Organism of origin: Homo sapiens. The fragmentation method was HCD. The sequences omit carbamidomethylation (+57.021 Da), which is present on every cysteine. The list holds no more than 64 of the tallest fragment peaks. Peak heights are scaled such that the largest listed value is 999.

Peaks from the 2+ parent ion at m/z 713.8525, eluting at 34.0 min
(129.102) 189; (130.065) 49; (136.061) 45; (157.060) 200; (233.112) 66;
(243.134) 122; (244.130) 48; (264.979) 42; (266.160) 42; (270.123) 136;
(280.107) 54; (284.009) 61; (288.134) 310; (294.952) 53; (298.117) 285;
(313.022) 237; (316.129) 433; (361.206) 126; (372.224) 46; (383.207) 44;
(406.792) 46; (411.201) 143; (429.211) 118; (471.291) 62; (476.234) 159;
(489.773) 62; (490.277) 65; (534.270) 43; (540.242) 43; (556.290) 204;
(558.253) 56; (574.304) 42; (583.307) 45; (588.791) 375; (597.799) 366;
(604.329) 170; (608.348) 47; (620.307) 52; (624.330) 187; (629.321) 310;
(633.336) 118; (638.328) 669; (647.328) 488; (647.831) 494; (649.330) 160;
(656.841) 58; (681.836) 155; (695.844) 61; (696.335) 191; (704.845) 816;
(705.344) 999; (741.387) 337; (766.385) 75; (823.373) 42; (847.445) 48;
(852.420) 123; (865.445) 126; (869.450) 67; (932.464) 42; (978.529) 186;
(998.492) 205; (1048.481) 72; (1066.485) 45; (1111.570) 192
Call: EWLEQHKDKVD
Assignment confidence: high, 99%
PTMs: none | Chemical formula: C63H95N17O21 | Monoisotopic mass: 1425.6888 Da | Intensity explained: 72% | Protein: ADP-ribose glycohydrolase MACROD1 (MACROD1, Q9BQ69)
Marked peaks: 233.112 y2; 361.206 y3; 476.234 y4; 604.329 y5; 741.387 y6; 869.450 y7; 998.492 y8; 1111.570 y9; 556.290 y9^2; 649.330 y10^2; 316.129 b2; 429.211 b3; 558.253 b4; 823.373 b6; 1066.485 b8; 597.799 b9^2; 647.328 b10^2; 852.420 y7-NH3; 298.117 b2-H2O; 411.201 b3-H2O; 540.242 b4-H2O; 1048.481 b8-H2O; 588.791 b9-H2O^2; 638.328 b10-H2O^2; 288.134 a2; 704.845 p-H2O^2; 705.344 p-NH3^2; 243.134 int LE; 244.130 int KD; 266.160 int HK; 372.224 int KDK; 471.291 int KDKV; 647.831 b10^2 M+1